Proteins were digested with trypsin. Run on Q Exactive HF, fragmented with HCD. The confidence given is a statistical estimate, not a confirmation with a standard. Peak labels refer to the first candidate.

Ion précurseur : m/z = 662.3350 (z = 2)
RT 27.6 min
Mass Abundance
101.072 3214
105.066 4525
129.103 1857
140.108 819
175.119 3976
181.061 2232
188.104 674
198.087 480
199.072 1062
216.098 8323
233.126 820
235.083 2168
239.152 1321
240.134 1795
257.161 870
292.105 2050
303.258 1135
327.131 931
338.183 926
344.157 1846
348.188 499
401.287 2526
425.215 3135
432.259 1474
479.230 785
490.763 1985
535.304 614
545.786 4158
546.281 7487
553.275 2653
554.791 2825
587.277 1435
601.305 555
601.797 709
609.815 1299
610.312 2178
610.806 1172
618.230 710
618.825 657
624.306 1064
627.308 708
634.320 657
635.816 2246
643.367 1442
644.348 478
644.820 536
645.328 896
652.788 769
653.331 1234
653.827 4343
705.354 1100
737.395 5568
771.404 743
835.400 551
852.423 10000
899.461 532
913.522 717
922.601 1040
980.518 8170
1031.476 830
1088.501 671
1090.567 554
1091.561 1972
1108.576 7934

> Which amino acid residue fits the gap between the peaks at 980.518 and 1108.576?
The spacing comes out at 128.058. That corresponds to glutamine (Q), residue mass 128.059.

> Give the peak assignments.
175.119  y1 +R
338.183  y2 +Y
425.215  y3 +S
553.275  y4 +Q
737.395  y5 +K[Propionyl]
852.423  y6 +D
980.518  y7 +K
490.763  y7++
1108.576  y8 +Q
554.791  y8++
618.825  y9++ +Q
216.098  b2 +SQ
344.157  b3 +Q
587.277  b5 +KD
771.404  b6 +K[Propionyl]
899.461  b7 +Q
835.400  y6-NH3
1090.567  y8-H2O
545.786  y8-H2O++
546.281  y8-NH3++
609.815  y9-H2O++
610.312  y9-NH3++
198.087  b2-H2O
199.072  b2-NH3
327.131  b3-NH3
188.104  a2
653.331  p-H2O++
653.827  p-NH3++
257.161  int. QK
101.072  Q immonium

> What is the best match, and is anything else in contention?
SQQKDK[Propionyl]QSYR (probable, 90%)